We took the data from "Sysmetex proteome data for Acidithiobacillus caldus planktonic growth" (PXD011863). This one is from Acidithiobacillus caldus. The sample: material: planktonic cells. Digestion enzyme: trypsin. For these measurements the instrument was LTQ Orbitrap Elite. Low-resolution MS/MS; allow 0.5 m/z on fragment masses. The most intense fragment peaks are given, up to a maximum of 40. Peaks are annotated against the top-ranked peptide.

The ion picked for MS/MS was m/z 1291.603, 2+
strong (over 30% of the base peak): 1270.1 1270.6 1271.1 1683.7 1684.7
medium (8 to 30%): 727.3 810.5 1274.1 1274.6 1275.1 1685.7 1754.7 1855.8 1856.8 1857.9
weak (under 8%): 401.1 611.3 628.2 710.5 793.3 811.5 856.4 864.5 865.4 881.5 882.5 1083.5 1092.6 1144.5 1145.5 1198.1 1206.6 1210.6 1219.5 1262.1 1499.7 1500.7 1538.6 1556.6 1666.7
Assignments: 1144.5 y9; 1499.7 y12 +PEE; 1683.7 y14 +PS; 1754.7 y15 +A; 1855.8 y16 +T; 401.1 b3 +[+43.0058]-GHY; 628.2 b5 +LN; 727.3 b6 +V; 1083.5 b10; 1666.7 y14-NH3; 611.3 b5-NH3; 710.5 b6-NH3; 810.5 b7-H2O; 881.5 b8-H2O; 1500.7 y12 isotope; 1684.7 y14 isotope; 1856.8 y16 isotope
Rank 1: [+43.0058]-GHYLNVTAPSPEEMYERAEFAK
Reliability: very low